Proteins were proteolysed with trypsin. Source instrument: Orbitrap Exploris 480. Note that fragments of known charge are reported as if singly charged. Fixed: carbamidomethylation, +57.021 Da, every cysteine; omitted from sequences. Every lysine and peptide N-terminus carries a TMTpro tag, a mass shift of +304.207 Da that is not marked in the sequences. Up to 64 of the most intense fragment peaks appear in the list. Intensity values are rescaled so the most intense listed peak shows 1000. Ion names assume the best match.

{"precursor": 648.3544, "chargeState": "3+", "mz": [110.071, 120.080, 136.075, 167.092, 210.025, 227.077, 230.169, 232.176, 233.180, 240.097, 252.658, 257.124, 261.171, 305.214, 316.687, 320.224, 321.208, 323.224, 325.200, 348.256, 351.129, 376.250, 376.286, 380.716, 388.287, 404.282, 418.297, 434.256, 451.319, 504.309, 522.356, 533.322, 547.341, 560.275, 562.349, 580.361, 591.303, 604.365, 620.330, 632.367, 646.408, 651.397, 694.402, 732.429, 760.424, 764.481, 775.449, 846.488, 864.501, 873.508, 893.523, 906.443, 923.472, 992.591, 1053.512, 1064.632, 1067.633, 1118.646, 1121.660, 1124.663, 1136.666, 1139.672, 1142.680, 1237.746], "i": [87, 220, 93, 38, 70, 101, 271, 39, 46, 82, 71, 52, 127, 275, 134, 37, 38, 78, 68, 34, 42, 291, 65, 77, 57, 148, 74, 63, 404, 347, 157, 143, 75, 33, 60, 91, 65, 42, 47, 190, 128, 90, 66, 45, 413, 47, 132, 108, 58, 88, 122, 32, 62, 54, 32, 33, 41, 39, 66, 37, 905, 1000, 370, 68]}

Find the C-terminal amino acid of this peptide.
The residue is lysine (K).

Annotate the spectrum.
F immonium = 120.08, whole tag = 305.21, a1 = 348.26, b1 = 376.25, y1 = 451.32, b2 = 504.31, y2-H2O = 562.35, y2 = 580.36, b3 = 632.37, y3 = 694.40, a4 = 732.43, b4 = 760.42, b5 = 873.51, y5-NH3 = 906.44, y5 = 923.47, y6-NH3 = 1053.51

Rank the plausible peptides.
AQQQIFNDNEK (0.99)

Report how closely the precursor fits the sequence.
Compared with the calculated m/z (648.3541), the error amounts to +0.4 ppm.

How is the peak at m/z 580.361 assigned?
At m/z 580.361: y2, corresponding to the last 2 residues (EK), charge 1+.